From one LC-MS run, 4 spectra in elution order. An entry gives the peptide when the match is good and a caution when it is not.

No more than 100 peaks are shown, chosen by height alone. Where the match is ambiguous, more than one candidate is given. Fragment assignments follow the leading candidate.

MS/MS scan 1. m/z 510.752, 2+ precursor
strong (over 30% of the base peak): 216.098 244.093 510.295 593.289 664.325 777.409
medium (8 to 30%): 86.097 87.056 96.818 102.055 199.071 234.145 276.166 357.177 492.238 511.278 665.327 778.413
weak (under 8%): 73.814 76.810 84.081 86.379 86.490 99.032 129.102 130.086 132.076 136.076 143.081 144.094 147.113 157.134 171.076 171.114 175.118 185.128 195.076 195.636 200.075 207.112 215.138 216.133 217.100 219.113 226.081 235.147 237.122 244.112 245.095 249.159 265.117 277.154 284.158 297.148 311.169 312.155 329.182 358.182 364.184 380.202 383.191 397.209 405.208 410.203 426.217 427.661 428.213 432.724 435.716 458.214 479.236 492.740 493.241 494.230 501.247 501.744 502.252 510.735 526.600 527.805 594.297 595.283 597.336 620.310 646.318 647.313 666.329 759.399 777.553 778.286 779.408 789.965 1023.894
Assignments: 86.097 is L/I immonium, 87.056 is a1, 102.055 is E immonium, 157.134 is int IA-CO, 175.118 is y1, 185.128 is int IA, 216.098 is a2, 217.100 is a2 13C, 226.081 is b2-H2O, 244.093 is b2, 245.095 is b2 13C, 276.166 is y2, 297.148 is y5++, 329.182 is a3, 357.177 is b3, 358.182 is b3 13C, 380.202 is y7-H2O++, 405.208 is y3, 410.203 is b4-H2O, 428.213 is b4, 492.238 is y4, 493.241 is y4 13C, 593.289 is y5, 594.297 is y5 13C, 646.318 is y6-H2O, 664.325 is y6, 665.327 is y6 13C, 666.329 is y6 13C2, 759.399 is y7-H2O, 777.409 is y7, 778.413 is y7 13C
Interpretation: [+57.0215]-GEIATSETR
Match confidence: tentative
Runners-up: GE[+57.0215]IATSETR, speculative
The doubt is over which residue is modified.

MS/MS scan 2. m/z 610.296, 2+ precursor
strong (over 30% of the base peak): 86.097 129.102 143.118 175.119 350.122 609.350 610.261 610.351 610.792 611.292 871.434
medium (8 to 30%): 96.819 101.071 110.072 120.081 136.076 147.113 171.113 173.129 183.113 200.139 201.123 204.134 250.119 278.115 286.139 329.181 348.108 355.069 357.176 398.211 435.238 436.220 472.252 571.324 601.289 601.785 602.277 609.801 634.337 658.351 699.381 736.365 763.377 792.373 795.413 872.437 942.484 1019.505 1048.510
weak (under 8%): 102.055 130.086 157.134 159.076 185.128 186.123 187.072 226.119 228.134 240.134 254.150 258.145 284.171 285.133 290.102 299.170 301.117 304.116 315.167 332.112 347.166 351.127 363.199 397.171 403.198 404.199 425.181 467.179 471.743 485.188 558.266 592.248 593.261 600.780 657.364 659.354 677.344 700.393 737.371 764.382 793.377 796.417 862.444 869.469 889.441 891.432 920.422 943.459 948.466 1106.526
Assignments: 110.072 is H immonium, 120.081 is F immonium, 136.076 is Y immonium, 175.119 is y1, 240.134 is int SVA-H2O, 250.119 is a2, 258.145 is int SVA, 278.115 is b2, 398.211 is y7++, 425.181 is b3, 471.743 is y8++, 472.252 is y4, 571.324 is y5, 601.289 is parent-H2O++, 601.785 is parent-NH3++, 658.351 is y6, 659.354 is y6 13C, 795.413 is y7, 796.417 is y7 13C, 942.484 is y8
Interpretation: NYFHSVAPQ[+0.9840]R
Match confidence: firm
Mods: deamidation on Q9
Theoretical neutral mass: 1218.5782 Da
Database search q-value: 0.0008

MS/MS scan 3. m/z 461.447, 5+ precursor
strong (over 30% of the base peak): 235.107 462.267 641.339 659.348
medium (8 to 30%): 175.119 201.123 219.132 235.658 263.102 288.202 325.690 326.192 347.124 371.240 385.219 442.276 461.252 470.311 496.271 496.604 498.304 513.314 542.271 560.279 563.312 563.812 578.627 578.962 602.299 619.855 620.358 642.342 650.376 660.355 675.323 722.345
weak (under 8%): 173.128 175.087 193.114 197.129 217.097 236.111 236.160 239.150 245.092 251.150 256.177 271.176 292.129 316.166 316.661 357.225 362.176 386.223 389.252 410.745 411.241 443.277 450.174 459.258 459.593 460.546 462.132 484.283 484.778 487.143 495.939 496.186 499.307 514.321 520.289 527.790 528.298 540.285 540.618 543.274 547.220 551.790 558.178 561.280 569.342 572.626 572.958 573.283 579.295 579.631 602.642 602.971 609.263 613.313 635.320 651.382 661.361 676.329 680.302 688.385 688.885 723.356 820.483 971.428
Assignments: 175.119 is y1, 193.114 is b3++, 239.150 is b2-NH3, 256.177 is b2, 292.129 is int SFG, 325.690 is y6++, 326.192 is y6++ 13C, 357.225 is a3, 371.240 is y3, 385.219 is b3, 386.223 is b3 13C, 410.745 is y8++, 442.276 is y4, 443.277 is y4 13C, 459.258 is y13+++, 459.593 is y13+++ 13C, 470.311 is a4, 484.283 is y9++, 498.304 is b4, 499.307 is b4 13C, 513.314 is y5, 514.321 is y5 13C, 527.790 is y10++, 540.285 is y15+++, 540.618 is y15+++ 13C, 563.312 is y11++, 563.812 is y11++ 13C, 569.342 is b5, 578.627 is y16+++, 578.962 is y16+++ 13C, 579.295 is y16+++ 13C2, 579.631 is y16+++ 13C3, 619.855 is y12++, 620.358 is y12++ 13C, 650.376 is y6, 651.382 is y6 13C, 688.385 is y13++, 688.885 is y13++ 13C, 820.483 is y8
Interpretation: VRELADDQHLASFGIHAAPVR selected as M+1
Match confidence: firm
Mods: none
Theoretical neutral mass: 2301.1978 Da
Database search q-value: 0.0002

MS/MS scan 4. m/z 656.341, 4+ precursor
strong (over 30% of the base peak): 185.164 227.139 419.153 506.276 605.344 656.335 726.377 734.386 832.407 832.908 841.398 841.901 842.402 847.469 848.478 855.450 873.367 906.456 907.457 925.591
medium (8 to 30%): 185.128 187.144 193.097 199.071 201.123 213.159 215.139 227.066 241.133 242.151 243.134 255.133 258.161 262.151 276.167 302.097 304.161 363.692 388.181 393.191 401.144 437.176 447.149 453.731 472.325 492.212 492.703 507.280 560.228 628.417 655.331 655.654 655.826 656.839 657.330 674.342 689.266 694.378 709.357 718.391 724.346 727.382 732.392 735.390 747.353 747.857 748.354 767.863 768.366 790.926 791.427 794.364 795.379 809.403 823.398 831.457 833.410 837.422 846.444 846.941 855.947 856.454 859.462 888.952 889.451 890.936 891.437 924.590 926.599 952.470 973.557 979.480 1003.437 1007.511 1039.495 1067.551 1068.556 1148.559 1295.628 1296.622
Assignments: 185.164 is a2, 213.159 is b2, 453.731 is y8++, 694.378 is y6, 709.357 is b8-NH3, 726.377 is b8, 727.382 is b8 13C, 809.403 is y7, 906.456 is y8, 907.457 is y8 13C, 1148.559 is y10, 1295.628 is y11, 1296.622 is y11 13C
Interpretation: VIEAGANAIVSGSGVFNQPDYAEAIK selected as M+2
Match confidence: good
Mods: none
Theoretical neutral mass: 2619.3180 Da
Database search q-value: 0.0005

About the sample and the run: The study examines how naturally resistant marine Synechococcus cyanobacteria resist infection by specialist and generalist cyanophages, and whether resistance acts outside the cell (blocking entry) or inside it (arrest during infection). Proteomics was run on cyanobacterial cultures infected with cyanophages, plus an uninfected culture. Sample conditions: organism: Synechococcus; treatment: uninfected. Protease for the digest: trypsin. Instrument = Q Exactive; fragmentation = HCD.